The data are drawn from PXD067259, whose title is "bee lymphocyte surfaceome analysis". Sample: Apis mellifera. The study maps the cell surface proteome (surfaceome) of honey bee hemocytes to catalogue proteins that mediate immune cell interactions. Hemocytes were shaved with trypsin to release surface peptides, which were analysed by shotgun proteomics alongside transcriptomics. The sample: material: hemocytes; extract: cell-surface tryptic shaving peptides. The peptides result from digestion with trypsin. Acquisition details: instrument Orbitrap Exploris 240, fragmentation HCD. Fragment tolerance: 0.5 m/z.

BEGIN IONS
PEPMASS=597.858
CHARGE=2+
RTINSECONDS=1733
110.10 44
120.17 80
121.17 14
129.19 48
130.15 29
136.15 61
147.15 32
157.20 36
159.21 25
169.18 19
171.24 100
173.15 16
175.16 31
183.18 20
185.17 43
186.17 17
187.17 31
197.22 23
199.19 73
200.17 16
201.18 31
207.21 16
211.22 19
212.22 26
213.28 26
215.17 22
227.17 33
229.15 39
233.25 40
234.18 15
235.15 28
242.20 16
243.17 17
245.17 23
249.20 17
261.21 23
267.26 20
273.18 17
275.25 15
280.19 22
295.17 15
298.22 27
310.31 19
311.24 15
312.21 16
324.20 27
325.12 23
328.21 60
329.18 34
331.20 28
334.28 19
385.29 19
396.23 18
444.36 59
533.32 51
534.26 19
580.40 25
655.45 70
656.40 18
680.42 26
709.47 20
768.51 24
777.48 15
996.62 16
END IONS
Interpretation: VVEVLPNPSLK 0.99
Explained intensity: 29% | Precursor neutral mass: 1193.701 Da
Peaks accounted for: 147.15 = y1 +K, 444.36 = y4 +PSL, 655.45 = y6 +PN, 768.51 = y7 +L, 996.62 = y9 +EV, 199.19 = b2 +VV, 328.21 = b3 +E, 129.19 = y1-H2O, 242.20 = y2-H2O, 243.17 = y2-NH3, 310.31 = b3-H2O, 171.24 = a2, 656.40 = y6 isotope